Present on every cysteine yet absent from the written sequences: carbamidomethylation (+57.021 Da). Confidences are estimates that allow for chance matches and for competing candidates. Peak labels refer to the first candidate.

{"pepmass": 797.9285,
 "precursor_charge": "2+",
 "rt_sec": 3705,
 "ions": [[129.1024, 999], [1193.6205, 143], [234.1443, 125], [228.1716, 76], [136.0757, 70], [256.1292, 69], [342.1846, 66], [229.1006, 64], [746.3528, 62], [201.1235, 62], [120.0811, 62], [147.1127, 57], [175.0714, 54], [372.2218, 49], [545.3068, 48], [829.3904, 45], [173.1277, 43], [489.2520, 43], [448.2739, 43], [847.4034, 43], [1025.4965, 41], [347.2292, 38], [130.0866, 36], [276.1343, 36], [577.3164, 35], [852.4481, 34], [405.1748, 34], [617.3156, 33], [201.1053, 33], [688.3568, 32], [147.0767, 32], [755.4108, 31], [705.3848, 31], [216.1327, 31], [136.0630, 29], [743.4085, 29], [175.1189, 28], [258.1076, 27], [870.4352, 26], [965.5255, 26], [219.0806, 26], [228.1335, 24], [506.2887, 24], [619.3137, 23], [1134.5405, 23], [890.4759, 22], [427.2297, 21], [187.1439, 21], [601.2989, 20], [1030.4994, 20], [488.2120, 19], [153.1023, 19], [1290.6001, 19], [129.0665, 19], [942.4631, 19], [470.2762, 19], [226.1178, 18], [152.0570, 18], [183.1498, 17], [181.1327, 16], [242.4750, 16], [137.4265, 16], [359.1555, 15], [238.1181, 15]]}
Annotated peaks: y_1 at 147.1127, y_2 at 234.1443, y_3 at 347.2292, y_4 at 448.2739, y_5 at 577.3164, y_6 at 705.3848, y_7 at 852.4481, y_8 at 965.5255, y_10 at 1193.6205, b_2 at 175.0714, b_7 at 743.4085, b_8 at 890.4759, y_1-H2O at 129.1024, y_1-NH3 at 130.0866, y_2-H2O at 216.1327, y_6-NH3 at 688.3568, b_3-H2O at 256.1292, a_2 at 147.0767, internal PML at 342.1846, internal QET at 359.1555, internal FQE at 405.1748, internal KPML at 470.2762, internal PMLF at 489.2520, internal PMLFQE at 746.3528, imm F at 120.0811
Call: SSVKPMLFQETISK
ID confidence: confident
Elemental formula: C71H119N17O22S; Precursor mass error: -0.7 ppm; Bonds covered: 10 of 13; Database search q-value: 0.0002; Protein's organism: Proteus mirabilis; Residues the ladder does not order: V3-K4, P5-M6

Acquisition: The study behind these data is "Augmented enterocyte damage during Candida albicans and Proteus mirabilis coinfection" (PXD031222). Species in the dataset: Candida albicans and Proteus mirabilis HI4320. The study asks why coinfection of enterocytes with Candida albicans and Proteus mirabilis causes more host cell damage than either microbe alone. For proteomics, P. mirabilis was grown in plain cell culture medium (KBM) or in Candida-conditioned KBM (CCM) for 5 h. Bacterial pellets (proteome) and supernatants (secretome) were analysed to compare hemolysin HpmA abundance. Conditions of this sample: strain: HI4320; medium: KBM cell culture medium; treatment: none (unconditioned medium); time: 5 h. Protease for the digest: trypsin. Mass spectrometer used: Q Exactive HF.